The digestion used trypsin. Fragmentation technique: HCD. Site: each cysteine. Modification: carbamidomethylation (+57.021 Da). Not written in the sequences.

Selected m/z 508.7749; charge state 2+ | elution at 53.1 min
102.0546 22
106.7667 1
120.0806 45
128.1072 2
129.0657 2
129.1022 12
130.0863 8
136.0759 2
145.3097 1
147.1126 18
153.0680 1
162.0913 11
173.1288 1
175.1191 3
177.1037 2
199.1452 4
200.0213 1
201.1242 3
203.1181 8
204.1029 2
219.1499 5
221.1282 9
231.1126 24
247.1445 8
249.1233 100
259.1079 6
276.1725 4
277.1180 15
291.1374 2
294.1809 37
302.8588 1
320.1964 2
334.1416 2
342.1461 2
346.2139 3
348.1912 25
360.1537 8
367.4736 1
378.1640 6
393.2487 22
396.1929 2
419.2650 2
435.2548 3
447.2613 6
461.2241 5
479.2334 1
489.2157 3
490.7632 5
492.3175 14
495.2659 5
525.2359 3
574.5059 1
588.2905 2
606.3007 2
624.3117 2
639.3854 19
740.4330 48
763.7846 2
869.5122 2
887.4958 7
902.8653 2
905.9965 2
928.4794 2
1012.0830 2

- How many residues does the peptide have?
  8 residues long.

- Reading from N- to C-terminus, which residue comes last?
  That is lysine (K).

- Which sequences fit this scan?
    (+42.01)-SFTFVVFK | 99%

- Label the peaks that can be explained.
  102.0546: a(1)+; 120.0806: immonium F; 129.1022: y(1)-H2O+; 130.0863: y(1)-NH3+; 147.1126: y(1)+; 199.1452: int(VV); 219.1499: int(FV-CO); 247.1445: int(FV); 249.1233: a(2)+; 259.1079: b(2)-H2O+; 276.1725: y(2)-H2O+; 277.1180: b(2)+; 294.1809: y(2)+; 320.1964: y(5)++; 346.2139: int(FVV); 348.1912: int(TFV); 360.1537: b(3)-H2O+; 378.1640: b(3)+; 393.2487: y(3)+; 396.1929: int(FTF); 447.2613: int(TFVV); 492.3175: y(4)+; 525.2359: b(4)+; 639.3854: y(5)+; 740.4330: y(6)+; 887.4958: y(7)+

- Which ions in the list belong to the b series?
  b2, b3 and b4.